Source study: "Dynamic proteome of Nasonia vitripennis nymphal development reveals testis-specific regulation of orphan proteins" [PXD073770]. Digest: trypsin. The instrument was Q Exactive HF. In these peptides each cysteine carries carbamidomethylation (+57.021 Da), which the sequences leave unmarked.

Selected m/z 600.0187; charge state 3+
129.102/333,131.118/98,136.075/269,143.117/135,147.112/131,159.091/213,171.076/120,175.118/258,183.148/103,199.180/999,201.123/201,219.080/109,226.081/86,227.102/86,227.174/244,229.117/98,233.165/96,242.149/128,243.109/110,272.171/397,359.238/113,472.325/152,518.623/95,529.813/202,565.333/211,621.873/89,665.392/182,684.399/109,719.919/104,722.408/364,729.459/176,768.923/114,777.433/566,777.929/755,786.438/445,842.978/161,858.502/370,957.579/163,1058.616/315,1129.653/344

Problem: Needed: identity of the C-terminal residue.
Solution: Arginine, R.

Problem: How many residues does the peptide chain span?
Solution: Length: 16 residues.

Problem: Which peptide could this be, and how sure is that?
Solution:
* LLQNSLATVEKELALR, probability 99%

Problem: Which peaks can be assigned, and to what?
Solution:
- y1, 175.12
- a2, 199.18
- internal SL, 201.12
- b2, 227.17
- internal VE, 229.12
- internal LQ, 242.15
- internal QN, 243.11
- y3, 359.24
- y4, 472.33
- y9(2+), 529.81
- y10(2+), 565.33
- y11(2+), 621.87
- y12(2+), 665.39
- y13(2+), 722.41
- y6, 729.46
- y14-H2O(2+), 777.43
- y14-NH3(2+), 777.93
- y14(2+), 786.44
- y15(2+), 842.98
- y7, 858.50
- y8, 957.58
- y9, 1058.62
- y10, 1129.65

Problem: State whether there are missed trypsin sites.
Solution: Yes, 1; the enzyme did not cut after K11.

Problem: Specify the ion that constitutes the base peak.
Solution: At m/z 199.180: a2, corresponding to the first 2 residues (LL), charge 1+, minus CO.

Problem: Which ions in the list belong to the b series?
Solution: b2.

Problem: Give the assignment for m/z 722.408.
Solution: m/z 722.408 is due to y13(2+), that is, the last 13 residues (NSLATVEKELALR), charge 2+.